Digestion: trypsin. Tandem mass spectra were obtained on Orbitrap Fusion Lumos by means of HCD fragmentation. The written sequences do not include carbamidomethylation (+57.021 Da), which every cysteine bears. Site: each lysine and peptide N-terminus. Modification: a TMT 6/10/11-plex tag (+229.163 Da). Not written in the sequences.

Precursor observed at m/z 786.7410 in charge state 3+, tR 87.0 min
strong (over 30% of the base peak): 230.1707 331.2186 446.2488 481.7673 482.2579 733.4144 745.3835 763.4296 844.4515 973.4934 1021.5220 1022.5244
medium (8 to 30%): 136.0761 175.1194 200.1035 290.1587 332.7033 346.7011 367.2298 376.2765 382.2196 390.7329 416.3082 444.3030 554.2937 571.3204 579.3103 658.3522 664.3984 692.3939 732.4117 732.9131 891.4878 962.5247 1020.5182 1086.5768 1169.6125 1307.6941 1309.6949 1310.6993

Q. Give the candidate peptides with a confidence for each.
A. HDPIAQAYM(+15.99)LEVSSPGLER (prob. 99%)

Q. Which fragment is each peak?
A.
- y1, 175.1194
- y5, 571.3204
- y6, 658.3522
- y7, 745.3835
- y8, 844.4515
- y9, 973.4934
- y10, 1086.5768
- b1, 367.2298
- b2, 482.2579
- b3, 579.3103
- b3++, 290.1587
- b4, 692.3939
- b4++, 346.7011
- b5, 763.4296
- b5++, 382.2196
- b6, 891.4878
- b6++, 446.2488
- b7, 962.5247
- b7++, 481.7673
- y5-NH3, 554.2937
- y11-CH4SO, 1169.6125
- a4, 664.3984
- internal AQ, 200.1035
- Imm-Y, 136.0761
- cleaved tag, 230.1707